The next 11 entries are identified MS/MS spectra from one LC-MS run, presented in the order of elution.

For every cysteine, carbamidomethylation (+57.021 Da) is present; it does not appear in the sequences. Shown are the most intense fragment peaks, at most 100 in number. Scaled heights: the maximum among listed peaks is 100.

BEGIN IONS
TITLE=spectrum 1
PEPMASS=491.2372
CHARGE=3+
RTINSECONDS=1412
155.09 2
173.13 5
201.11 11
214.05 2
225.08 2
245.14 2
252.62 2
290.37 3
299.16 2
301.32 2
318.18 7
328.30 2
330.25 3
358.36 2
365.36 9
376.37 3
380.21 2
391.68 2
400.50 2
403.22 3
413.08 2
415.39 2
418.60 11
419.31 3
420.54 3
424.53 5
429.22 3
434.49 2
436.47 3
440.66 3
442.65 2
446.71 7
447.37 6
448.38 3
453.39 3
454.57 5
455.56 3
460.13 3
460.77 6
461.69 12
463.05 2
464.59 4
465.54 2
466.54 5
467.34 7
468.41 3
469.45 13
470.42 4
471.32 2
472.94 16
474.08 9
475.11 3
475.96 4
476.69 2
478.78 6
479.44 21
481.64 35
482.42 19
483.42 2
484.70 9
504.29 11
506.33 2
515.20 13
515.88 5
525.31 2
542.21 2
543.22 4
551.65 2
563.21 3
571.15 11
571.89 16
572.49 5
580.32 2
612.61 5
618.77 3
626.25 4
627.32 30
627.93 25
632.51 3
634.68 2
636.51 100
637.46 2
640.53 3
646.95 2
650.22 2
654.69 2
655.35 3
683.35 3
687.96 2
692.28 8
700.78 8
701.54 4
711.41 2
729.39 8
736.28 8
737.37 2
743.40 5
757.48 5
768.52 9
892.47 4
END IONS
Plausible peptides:
  AEELHYPQGEHR(+6.02) (99%)
Modified residues: a heavy SILAC label on R12
Molecular formula: C57[13C]6H92N20O21
Precursor mass error: -3.4 ppm
Observed mass: 1470.690 Da
Stretches of unproven order: A1-E2, P7-Q8, G9-E10, H11-R12
Fragment ions: y10^2 636.51; y10-H2O^2 627.32; y9^2 571.89; y8^2 515.20; y4 504.29; b2 201.11; y6^2 365.36; b8^2 484.70; y6 729.39; y2 318.18; a2 173.13; b6 743.40; y7 892.47; b3 330.25; b5 580.32

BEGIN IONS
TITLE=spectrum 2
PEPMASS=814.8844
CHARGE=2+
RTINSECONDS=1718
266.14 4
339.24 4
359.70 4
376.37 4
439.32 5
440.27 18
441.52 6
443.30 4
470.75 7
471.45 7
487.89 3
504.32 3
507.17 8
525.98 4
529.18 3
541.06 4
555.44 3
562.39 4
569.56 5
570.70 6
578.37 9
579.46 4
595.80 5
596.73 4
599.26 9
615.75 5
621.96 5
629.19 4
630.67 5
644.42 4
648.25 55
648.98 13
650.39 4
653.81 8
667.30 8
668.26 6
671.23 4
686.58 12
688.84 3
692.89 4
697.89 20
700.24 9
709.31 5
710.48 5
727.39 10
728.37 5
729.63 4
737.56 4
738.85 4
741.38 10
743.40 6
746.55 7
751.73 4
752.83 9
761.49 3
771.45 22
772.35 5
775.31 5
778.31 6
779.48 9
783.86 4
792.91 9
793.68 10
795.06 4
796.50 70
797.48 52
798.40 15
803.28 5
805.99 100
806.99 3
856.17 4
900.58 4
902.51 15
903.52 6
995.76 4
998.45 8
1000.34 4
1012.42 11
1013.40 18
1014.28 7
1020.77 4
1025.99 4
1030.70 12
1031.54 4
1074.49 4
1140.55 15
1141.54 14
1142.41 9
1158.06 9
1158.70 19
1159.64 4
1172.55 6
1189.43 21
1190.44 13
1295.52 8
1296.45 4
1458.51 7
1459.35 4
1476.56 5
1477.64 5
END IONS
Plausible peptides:
  FSVHQQSEMDTSVK(+6.02) (99%)
Modified residues: a heavy SILAC label on K14
Molecular formula: C62[13C]6H107N19O25S
Precursor mass error: -4.0 ppm
Observed mass: 1627.754 Da
Stretches of unproven order: S7-E8, S12-V13
Fragment ions: prec-H2O^2 805.99; b7-H2O 796.50; y11^2 648.25; b10 1189.43; y12^2 697.89; y10 1158.70; y4 440.27; y9-NH3 1013.40; y10-H2O 1140.55; y8 902.51; b10 iso1 1190.44; y6 686.58; y9 1030.70; y9-H2O 1012.42; y13^2 741.38; b6 727.39; b5 599.26; y11 1295.52; y9-NH3 iso1 1014.28; b4 471.45; y8 iso1 903.52; b10-NH3 1172.55; b13 iso1 1477.64; b6-H2O 709.31; b13 1476.56; b6 iso1 728.37; y11 iso1 1296.45; y10 iso1 1159.64; y9 iso1 1031.54; b9 1074.49; y3 339.24; a4 443.30; y5 555.44

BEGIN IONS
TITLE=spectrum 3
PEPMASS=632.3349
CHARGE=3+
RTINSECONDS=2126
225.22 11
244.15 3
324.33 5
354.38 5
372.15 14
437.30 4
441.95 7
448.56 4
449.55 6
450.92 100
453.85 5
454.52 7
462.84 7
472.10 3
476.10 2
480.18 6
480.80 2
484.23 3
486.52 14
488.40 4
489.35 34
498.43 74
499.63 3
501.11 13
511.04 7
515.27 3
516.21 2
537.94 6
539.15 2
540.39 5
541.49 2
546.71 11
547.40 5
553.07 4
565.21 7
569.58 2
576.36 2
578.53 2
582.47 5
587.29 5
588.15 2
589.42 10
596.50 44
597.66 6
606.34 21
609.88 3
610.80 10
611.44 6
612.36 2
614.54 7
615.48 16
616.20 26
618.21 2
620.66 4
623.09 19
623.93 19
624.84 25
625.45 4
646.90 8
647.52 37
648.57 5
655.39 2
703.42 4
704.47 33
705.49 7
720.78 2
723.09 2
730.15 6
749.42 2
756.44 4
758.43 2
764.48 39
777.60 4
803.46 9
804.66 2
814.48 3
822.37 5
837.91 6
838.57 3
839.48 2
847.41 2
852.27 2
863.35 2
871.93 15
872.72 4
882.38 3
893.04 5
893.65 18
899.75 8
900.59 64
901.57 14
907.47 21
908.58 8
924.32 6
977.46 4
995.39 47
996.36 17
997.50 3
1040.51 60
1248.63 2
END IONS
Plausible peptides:
  LTHGDSPSEAPVGPLGQVK(+6.02) (99%)
Modified residues: a heavy SILAC label on K19
Molecular formula: C76[13C]6H133N23O28
Precursor mass error: -3.3 ppm
Observed mass: 1893.983 Da
Stretches of unproven order: L1-S6, P7-E9, P14-L15, G16-V18
Fragment ions: y9^2 450.92; b10^2 498.43; y9 900.59; b10 995.39; b12^2 596.50; y6 647.52; b10-H2O^2 489.35; y7 704.47; b13^2 624.84; b10 iso1 996.36; b18^2 871.93; y9 iso1 901.57; y10^2 486.52; b11^2 546.71; y8 803.46; y7 iso1 705.49; b6 611.44; b9 924.32; y6 iso1 648.57; y4 437.30; b13 1248.63; y8 iso1 804.66; b6 iso1 612.36

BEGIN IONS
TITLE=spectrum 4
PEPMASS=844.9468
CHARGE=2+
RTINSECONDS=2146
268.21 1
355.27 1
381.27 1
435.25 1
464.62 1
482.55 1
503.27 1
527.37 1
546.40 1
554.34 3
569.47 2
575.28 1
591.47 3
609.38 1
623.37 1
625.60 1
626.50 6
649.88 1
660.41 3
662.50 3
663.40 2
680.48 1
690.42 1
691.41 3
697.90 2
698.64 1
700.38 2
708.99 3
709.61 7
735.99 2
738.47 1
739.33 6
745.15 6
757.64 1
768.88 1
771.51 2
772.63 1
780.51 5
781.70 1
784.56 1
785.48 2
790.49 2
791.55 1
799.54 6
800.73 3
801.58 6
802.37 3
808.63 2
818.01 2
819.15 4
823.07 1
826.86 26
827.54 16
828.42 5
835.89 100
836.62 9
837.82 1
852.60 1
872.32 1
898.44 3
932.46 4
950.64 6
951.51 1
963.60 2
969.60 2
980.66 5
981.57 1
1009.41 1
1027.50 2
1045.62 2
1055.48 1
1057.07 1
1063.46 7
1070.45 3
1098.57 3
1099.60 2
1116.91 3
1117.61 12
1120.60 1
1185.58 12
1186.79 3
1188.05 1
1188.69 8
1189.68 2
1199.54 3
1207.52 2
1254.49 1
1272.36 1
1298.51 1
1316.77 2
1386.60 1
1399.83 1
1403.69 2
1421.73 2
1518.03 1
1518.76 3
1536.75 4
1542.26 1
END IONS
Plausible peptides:
  EAATQAHQILGSTIDK(+6.02) (99%)
Modified residues: a heavy SILAC label on K16
Molecular formula: C65[13C]6H119N21O26
Precursor mass error: -2.7 ppm
Observed mass: 1687.879 Da
Stretches of unproven order: A3-T4, Q8-I9, T13-I14
Fragment ions: prec-H2O^2 835.89; y10 1117.61; y11 1188.69; b10 1063.46; y7 739.33; y6 626.50; y14^2 745.15; b9 950.64; y15^2 780.51; y9 980.66; b9-H2O 932.46; b15 1536.75; b7-H2O 691.41; b6-H2O 554.34; b15-H2O 1518.76; b12 1207.52; y9-NH3 963.60; b14-H2O 1403.69; b10-H2O 1045.62; b14 1421.73; y12 1316.77; y5 569.47; y9 iso1 981.57; b9 iso1 951.51

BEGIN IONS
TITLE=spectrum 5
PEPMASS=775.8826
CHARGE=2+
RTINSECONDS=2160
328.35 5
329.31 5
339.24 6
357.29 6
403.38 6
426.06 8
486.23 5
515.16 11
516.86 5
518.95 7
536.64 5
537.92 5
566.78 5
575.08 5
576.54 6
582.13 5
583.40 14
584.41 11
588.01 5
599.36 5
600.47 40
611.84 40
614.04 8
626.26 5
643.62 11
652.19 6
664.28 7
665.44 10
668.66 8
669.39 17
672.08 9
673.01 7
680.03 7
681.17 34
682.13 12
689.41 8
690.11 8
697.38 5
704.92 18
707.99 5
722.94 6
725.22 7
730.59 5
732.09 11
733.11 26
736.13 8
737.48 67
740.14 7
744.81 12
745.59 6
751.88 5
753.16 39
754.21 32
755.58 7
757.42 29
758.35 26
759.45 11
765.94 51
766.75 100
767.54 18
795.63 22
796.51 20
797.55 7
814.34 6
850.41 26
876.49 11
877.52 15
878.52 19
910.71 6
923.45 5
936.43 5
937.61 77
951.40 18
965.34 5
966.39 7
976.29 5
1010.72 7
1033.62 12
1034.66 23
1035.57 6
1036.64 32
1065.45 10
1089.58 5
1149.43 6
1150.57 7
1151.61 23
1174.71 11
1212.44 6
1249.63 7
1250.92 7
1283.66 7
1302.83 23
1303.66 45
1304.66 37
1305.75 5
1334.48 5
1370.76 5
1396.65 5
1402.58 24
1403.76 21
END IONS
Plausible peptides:
  AAADADVSLHNFSAR(+6.02) (99%)
Modified residues: a heavy SILAC label on R15
Molecular formula: C59[13C]6H101N21O23
Precursor mass error: -4.8 ppm
Observed mass: 1549.751 Da
Stretches of unproven order: S13-A14
Fragment ions: prec-H2O^2 766.75; y8 937.61; y6 737.48; y11^2 611.84; y5 600.47; y9 1036.64; y7 850.41; y10 1151.61; y13^2 704.92; b10 951.40; y12^2 669.39; y5-NH3 583.40; b6 515.16; b11 1065.45; y7^2 426.06; y9^2 518.95; y3 339.24; y4 486.23; b14 1370.76

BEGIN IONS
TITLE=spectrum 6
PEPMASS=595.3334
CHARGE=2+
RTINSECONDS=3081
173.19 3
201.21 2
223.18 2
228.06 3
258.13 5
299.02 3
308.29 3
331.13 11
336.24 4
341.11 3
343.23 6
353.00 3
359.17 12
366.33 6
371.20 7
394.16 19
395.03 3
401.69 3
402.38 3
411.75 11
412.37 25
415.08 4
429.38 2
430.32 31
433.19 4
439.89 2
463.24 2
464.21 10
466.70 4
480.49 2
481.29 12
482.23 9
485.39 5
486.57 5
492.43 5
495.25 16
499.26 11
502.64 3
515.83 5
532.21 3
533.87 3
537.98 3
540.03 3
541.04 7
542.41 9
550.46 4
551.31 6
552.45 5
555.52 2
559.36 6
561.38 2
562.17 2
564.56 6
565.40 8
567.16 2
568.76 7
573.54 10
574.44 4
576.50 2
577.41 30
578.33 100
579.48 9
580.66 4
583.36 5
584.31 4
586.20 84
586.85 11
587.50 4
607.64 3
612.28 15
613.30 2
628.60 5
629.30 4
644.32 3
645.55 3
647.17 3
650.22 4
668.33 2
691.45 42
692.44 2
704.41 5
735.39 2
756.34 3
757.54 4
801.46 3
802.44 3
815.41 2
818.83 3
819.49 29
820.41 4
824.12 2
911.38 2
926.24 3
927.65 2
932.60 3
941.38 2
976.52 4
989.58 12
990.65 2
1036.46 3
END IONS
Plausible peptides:
  SLGLQLPDGQR(+6.02) (99%)
Modified residues: a heavy SILAC label on R11
Molecular formula: C44[13C]6H86N16O17
Precursor mass error: -3.0 ppm
Observed mass: 1188.652 Da
Stretches of unproven order: S1-L2, G9-R11
Fragment ions: y5 578.33; prec-H2O^2 586.20; y6 691.45; y7 819.49; y9^2 495.25; b6 612.28; y9 989.58; y4 481.29; b5 499.26; y4-NH3 464.21; y5 iso1 579.48; b4 371.20; y3 366.33; a4 343.23; b3 258.13; y7 iso1 820.41; y7-NH3 802.44; y7-H2O 801.46; a2 173.19; y8 932.60; b2 201.21; y4-H2O 463.24; b6 iso1 613.30; y9 iso1 990.65

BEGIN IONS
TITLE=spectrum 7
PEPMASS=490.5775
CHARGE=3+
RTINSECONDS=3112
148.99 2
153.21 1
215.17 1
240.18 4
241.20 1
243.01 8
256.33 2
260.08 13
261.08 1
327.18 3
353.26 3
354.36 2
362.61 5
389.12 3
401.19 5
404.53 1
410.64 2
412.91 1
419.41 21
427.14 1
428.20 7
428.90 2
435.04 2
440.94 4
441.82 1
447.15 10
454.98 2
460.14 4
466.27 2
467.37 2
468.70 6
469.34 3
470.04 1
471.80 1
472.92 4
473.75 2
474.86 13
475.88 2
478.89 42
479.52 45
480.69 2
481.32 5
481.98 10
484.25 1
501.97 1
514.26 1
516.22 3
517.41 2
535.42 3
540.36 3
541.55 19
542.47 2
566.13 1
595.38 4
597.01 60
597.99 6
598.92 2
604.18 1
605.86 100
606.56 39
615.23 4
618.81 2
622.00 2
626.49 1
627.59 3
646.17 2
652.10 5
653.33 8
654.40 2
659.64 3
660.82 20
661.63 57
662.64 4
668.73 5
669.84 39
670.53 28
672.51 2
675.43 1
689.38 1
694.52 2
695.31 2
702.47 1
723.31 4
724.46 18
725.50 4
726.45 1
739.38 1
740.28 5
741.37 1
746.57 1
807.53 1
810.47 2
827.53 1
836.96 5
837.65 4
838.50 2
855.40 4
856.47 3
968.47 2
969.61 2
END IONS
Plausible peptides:
  MQELLMAHDFTK(+6.02) (99%)
Modified residues: a heavy SILAC label on K12
Molecular formula: C58[13C]6H102N16O19S2
Precursor mass error: -2.9 ppm
Observed mass: 1468.711 Da
Stretches of unproven order: F10-K12
Fragment ions: y10^2 605.86; y11^2 669.84; y7-H2O^2 419.41; y11-H2O^2 660.82; y9^2 541.55; y6 724.46; b2 260.08; y11^3 447.15; y5 653.33; y7^2 428.20; y3 401.19; y7 855.40; y6 iso1 725.50; b5 615.23; b3 389.12; b9^2 535.42; y4 516.22; y7 iso1 856.47; y5 iso1 654.40

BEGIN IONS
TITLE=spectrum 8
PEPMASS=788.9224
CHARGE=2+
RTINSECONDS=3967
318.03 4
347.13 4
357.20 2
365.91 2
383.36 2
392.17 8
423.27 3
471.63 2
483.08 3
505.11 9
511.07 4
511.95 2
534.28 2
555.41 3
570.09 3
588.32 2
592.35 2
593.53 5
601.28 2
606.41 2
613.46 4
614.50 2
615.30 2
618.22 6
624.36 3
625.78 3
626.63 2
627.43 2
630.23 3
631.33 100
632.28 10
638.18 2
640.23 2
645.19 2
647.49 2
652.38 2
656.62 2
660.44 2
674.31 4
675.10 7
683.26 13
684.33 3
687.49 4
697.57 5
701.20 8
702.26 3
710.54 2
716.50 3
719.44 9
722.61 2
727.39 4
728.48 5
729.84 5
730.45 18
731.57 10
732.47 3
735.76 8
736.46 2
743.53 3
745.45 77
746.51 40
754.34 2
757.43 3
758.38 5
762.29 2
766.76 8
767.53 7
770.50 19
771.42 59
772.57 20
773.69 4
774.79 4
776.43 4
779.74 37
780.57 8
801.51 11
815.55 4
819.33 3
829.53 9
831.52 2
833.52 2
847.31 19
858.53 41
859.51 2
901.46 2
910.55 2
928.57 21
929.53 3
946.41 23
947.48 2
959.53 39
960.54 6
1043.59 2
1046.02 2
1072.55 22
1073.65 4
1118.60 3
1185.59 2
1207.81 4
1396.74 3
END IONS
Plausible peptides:
  DLYILTGAVPSEHR(+6.02) (99%)
Modified residues: a heavy SILAC label on R14
Molecular formula: C64[13C]6H111N19O22
Precursor mass error: -3.2 ppm
Observed mass: 1575.830 Da
Stretches of unproven order: D1-Y3, S11-H13
Fragment ions: y5 631.33; y8 858.53; y9 959.53; prec-H2O^2 779.74; b9 946.41; y10 1072.55; b9-H2O 928.57; b8 847.31; y6 730.45; y7 801.51; y6 iso1 731.57; y5 iso1 632.28; b8-H2O 829.53; b6 719.44; b4 505.11; b3 392.17; b5 618.22; y9 iso1 960.54; b7-H2O 758.38; y10 iso1 1073.65; b7 776.43; b13 1396.74; b9-H2O iso1 929.53; y11 1185.59; y4 534.28; b9 iso1 947.48; b10 1043.59; y8 iso1 859.51

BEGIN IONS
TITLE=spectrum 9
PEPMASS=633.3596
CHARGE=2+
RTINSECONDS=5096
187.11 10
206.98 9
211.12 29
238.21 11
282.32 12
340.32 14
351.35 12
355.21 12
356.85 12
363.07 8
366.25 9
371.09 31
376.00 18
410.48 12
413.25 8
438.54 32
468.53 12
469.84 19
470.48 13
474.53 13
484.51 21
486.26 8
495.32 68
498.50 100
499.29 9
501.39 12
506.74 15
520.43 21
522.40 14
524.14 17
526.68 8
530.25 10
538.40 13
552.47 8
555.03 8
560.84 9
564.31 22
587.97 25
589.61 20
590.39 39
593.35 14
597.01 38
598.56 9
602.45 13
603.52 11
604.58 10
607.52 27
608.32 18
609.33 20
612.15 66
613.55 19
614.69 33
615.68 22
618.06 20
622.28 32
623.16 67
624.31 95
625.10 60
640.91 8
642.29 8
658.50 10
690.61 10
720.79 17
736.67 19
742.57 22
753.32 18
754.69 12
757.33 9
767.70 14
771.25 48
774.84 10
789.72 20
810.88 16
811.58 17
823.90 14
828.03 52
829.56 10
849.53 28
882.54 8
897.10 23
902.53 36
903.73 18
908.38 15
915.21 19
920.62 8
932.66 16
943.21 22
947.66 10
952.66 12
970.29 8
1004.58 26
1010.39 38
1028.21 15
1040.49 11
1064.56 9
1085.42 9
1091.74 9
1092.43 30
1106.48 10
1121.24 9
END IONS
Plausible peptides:
  NSLETLLGSIGR(+6.02) (95%)
Modified residues: a heavy SILAC label on R12
Molecular formula: C47[13C]6H94N16O19
Precursor mass error: -2.8 ppm
Observed mass: 1264.705 Da
Stretches of unproven order: N1-S2, L3-L7, G8-S9
Fragment ions: prec-H2O^2 624.31; y5 495.32; b7 771.25; b7-H2O 753.32; y3 351.35; y2 238.21; b11 1085.42; y10 1064.56

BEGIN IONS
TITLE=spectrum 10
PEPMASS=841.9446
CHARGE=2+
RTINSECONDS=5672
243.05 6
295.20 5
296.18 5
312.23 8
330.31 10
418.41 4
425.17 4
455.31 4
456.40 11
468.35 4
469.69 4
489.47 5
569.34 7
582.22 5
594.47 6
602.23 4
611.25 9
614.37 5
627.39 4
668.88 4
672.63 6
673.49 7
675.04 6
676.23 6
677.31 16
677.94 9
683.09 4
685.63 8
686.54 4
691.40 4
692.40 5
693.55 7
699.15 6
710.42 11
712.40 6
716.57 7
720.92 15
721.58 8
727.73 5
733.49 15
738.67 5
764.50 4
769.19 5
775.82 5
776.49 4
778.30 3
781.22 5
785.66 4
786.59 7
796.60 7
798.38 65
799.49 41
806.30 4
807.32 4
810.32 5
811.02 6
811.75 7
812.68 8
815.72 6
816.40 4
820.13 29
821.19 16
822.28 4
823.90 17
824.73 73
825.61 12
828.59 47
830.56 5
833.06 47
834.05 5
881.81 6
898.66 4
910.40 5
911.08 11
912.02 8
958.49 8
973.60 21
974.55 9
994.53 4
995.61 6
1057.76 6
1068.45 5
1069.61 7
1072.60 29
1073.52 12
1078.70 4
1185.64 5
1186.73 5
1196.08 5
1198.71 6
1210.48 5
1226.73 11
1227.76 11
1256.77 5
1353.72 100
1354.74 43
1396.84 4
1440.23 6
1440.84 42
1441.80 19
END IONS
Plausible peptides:
  NQSPAIVQEFLTAMK(+6.02) (99%)
Modified residues: a heavy SILAC label on K15
Molecular formula: C68[13C]6H121N19O23S
Precursor mass error: -3.5 ppm
Observed mass: 1681.875 Da
Stretches of unproven order: N1-Q2, Q8-E9, T12-K15
Fragment ions: y12 1353.72; y7-NH3 828.59; prec-H2O^2 833.06; y12 iso1 1354.74; y13 1440.84; y9 1072.60; y8 973.60; y13 iso1 1441.80; y12^2 677.31; y13^2 720.92; y9 iso1 1073.52; y4 456.40; b7 710.42; b3 330.31; b6 611.25; y8 iso1 974.55; b3-H2O 312.23; y5 569.34; b7-NH3 693.55; y6 716.57; b6-NH3 594.47; b2 243.05; y10 1185.64; b7-H2O 692.40; y11 1256.77; y10 iso1 1186.73

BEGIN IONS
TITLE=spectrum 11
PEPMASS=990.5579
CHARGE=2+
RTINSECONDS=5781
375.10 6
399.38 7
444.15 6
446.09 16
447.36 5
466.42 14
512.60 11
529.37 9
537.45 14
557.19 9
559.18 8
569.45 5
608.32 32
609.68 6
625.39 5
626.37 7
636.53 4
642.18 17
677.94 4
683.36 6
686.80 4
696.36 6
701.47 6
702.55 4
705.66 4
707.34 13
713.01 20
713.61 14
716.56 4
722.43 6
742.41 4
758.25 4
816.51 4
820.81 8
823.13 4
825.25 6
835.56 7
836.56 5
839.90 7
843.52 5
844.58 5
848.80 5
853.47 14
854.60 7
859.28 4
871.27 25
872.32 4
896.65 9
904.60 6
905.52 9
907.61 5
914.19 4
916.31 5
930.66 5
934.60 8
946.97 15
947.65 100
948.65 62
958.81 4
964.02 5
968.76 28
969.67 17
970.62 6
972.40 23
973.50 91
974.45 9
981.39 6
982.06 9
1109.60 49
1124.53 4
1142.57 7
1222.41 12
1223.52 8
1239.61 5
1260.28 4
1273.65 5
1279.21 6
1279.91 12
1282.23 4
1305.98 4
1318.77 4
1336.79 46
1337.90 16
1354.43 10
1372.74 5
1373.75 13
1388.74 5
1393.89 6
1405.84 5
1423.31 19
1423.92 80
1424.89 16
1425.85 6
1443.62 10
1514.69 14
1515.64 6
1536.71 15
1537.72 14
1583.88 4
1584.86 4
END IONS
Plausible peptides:
  IGCLLSGGLDSSLVAASLLK(+6.02) (99%)
Modified residues: a heavy SILAC label on K20
Molecular formula: C80[13C]6H152N22O28S
Precursor mass error: -2.8 ppm
Observed mass: 1979.101 Da
Stretches of unproven order: I1-G2, C3-L4, D10-S11, S12-L13, S17-K20
Fragment ions: y15 1423.92; y11 1109.60; y14 1336.79; y6 608.32; b9 871.27; y15 iso1 1424.89; y14 iso1 1337.90; y16 1536.71; y16 iso1 1537.72; b9-H2O 853.47; y5 537.45; b16 1514.69; y4 466.42; y7 707.34; y13 1279.91; b15 1443.62; y18-H2O^2 896.65; y18^2 905.52; a5 529.37; b5 557.19; b12-H2O 1142.57; b6-H2O 626.37; b9-H2O iso1 854.60; b16 iso1 1515.64; b7 701.47; b7-H2O 683.36; b4 444.15; b13 1273.65; y15-H2O 1405.84; a9 843.52; b14 1372.74; y9 907.61; b8 758.25; b17-H2O iso1 1584.86; b17-H2O 1583.88; b9 iso1 872.32; y14-H2O 1318.77

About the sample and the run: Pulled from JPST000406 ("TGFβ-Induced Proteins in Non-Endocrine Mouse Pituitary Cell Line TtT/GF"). The specimen is from Mus musculus. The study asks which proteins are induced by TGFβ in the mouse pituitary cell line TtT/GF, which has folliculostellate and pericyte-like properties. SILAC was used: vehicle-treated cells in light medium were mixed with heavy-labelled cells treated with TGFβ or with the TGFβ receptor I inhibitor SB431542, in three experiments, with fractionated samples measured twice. Proteins were proteolysed with trypsin. Recorded on LTQ Orbitrap. Low-resolution MS/MS; allow 0.5 m/z on fragment masses.